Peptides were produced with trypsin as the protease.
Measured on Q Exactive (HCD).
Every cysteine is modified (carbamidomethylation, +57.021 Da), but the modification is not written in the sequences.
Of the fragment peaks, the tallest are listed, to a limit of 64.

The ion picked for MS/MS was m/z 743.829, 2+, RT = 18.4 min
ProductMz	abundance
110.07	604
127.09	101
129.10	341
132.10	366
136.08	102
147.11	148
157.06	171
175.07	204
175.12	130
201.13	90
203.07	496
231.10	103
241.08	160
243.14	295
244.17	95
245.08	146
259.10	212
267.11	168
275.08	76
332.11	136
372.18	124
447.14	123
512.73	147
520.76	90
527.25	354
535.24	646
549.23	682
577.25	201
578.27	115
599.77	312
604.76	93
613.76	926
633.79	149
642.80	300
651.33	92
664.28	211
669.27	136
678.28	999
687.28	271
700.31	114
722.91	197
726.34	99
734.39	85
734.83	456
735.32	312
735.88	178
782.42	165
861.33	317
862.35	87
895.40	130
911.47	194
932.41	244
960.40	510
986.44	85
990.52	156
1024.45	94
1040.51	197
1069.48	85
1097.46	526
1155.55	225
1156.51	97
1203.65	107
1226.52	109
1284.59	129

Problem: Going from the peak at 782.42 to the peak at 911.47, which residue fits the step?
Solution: The observed gap, 129.05, agrees with the residue mass of glutamate (E), 129.04.

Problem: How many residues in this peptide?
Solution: 12 residues.

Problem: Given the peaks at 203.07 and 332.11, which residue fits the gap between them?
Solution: The distance between the peaks is 129.04, which fits the residue mass of glutamate (E), 129.04.

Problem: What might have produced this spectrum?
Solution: SDEDEERVHEEL
How sure: 0.99

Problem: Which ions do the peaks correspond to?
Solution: b11++ (678.28), b10++ (613.76), b9++ (549.23), immonium H (110.07), b9+ (1097.46), b8+ (960.40), b2+ (203.07), precursor-H2O++ (734.83), y1+ (132.10), y4+ (527.25), b7+ (861.33), precursor-NH3++ (735.32), y10++ (642.80), y2-H2O+ (243.14), a8+ (932.41), y9+ (1155.55), int EE (259.10), a2+ (175.07), y8+ (1040.51), y7+ (911.47), int HE (267.11), y6+ (782.42), int EE-H2O (241.08), y10-H2O++ (633.79), int DE (245.08), b3+ (332.11), b11-H2O++ (669.27), y10+ (1284.59), y3-H2O+ (372.18), b4+ (447.14), y9++ (578.27), y11++ (700.31), b10+ (1226.52), int EE-CO (231.10), b10-H2O++ (604.76), y8++ (520.76)

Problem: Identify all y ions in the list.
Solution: y1, y4, y6, y7, y8, y9, y10 and y11.